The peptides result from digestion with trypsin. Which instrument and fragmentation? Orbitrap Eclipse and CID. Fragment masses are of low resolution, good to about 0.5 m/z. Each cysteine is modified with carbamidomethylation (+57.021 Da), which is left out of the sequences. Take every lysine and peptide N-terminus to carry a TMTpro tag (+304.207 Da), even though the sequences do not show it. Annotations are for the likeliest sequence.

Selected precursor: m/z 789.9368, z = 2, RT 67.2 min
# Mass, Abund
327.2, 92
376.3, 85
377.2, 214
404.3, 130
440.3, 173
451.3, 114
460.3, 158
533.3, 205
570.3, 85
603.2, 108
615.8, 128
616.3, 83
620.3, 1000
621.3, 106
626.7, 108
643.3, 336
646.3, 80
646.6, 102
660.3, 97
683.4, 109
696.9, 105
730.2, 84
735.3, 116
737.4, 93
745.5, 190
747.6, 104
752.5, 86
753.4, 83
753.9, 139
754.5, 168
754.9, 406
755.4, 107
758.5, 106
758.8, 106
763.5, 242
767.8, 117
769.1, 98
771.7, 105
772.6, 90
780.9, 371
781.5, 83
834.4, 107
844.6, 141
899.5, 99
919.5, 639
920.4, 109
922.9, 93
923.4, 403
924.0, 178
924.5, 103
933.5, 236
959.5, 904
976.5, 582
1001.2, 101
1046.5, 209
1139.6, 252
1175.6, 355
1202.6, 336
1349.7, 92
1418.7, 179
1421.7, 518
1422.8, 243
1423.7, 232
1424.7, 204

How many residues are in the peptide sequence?
12 residues.

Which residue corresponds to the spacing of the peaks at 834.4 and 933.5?
The separation is 99.1, consistent with valine (V) at residue mass 99.1.

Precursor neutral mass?
Computed: 1577.859 Da. Method: (m/z − 1.00728) × 2.

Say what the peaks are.
y3 = 377.2, y6 = 620.3, y7 = 735.3, y8 = 834.4, y9 = 933.5, y10 = 1046.5, y11 = 1175.6, b1 = 404.3, b2 = 533.3, b3 = 646.3, b4 = 745.5, b5 = 844.6, b6 = 959.5, b9 = 1202.6, y6-NH3 = 603.2, a1 = 376.3, prec-H2O^2 = 780.9, y6 isotope = 621.3

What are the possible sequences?
VEIVVDAGDTTR
P(correct): 99%

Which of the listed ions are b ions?
b1, b2, b3, b4, b5, b6 and b9.

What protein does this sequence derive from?
Uncharacterized protein (J4032_23525, A0ABY3WTC1), residues 6 to 17 (other genes whose proteins hold it: 1).